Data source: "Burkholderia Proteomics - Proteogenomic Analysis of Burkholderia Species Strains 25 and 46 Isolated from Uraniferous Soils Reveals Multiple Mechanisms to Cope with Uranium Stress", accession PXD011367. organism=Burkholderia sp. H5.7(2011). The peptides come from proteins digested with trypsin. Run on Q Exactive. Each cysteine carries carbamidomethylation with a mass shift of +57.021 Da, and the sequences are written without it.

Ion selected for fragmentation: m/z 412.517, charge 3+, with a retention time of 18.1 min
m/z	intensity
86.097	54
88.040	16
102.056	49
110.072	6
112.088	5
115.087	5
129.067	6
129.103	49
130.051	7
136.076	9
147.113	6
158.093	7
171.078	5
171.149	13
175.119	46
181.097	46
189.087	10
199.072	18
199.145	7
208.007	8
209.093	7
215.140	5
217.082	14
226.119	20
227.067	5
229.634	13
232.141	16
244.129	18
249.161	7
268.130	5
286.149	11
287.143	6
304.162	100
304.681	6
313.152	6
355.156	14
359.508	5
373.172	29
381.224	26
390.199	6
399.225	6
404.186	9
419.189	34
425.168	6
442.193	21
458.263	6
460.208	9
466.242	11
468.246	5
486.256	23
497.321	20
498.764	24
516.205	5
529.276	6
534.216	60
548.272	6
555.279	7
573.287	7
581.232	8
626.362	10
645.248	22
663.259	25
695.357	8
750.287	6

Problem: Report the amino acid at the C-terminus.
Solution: Arginine, symbol R.

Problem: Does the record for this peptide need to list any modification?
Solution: No, nothing to report.

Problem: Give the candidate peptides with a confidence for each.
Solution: DKEISEDDER [99%]

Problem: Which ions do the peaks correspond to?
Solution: 175.119 is y1, 304.162 is y2, 419.189 is y3, 534.216 is y4, 663.259 is y5, 750.287 is y6, 244.129 is b2, 373.172 is b3, 486.256 is b4, 573.287 is b5, 158.093 is y1-17, 286.149 is y2-18, 516.205 is y4-18, 645.248 is y5-18, 226.119 is b2-18, 468.246 is b4-18, 555.279 is b5-18, 88.040 is a1, 458.263 is a4, 189.087 is internal-SE-28, 199.072 is internal-SE-18, 217.082 is internal-SE, 86.097 is immonium L/I, 102.056 is immonium E, 112.088 is immonium R-17